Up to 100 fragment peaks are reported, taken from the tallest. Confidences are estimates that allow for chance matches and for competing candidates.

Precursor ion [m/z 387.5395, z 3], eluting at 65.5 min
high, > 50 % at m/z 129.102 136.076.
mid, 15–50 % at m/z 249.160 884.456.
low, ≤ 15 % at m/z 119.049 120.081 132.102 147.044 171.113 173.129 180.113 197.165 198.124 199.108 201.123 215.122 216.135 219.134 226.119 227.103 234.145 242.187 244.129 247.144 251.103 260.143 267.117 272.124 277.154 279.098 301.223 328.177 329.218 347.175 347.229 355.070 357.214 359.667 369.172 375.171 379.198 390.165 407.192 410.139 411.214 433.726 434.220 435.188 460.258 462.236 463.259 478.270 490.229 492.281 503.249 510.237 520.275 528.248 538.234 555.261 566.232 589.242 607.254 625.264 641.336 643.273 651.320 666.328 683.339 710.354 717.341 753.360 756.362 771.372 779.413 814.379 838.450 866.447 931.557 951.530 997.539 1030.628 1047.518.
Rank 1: YIKDYMKSI
Confidence in the match: confident, 99%
Mods: none; Molecular formula: C54H85N11O15S; Calculated monoisotopic mass: 1159.5947 Da; Precursor mass error: +1.7 ppm
Annotated peaks: y1 (132.102); imm(Y) (136.076); KS-H2O internal (198.124); y2-H2O (201.123); KS internal (216.135); y2 (219.134); IK internal (242.187); KD internal (244.129); a2 (249.160); DY-CO internal (251.103); MK internal (260.143); b2 (277.154); DY internal (279.098); y3-H2O (329.218); MKS internal (347.175); y3 (347.229); IKD internal (357.214); KDY internal (407.192); DYM internal (410.139); y7-H2O 2+ (433.726); y7-NH3 2+ (434.220); y4-H2O (460.258); y4 (478.270); a4 (492.281); b4-NH3 (503.249); YMKS internal (510.237); b4 (520.275); KDYM internal (538.234); y5 (641.336); b5 (683.339); y6 (756.362); b6 (814.379); y7-H2O (866.447); y7 (884.456); y8 (997.539)

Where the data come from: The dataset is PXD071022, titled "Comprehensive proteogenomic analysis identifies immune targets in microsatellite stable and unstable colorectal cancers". Material from Homo sapiens was analysed. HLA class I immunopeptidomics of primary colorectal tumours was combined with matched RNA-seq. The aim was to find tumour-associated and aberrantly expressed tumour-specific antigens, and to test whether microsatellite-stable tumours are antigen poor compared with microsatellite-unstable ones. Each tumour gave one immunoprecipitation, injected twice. Sample conditions: material: primary tumor tissue (colon); clinical group: colorectal adenocarcinoma; extract: HLA class I peptides (W6/32 immunoprecipitation). The workflow contained no protease digestion step. Measurements were performed with Orbitrap Ascend as the instrument.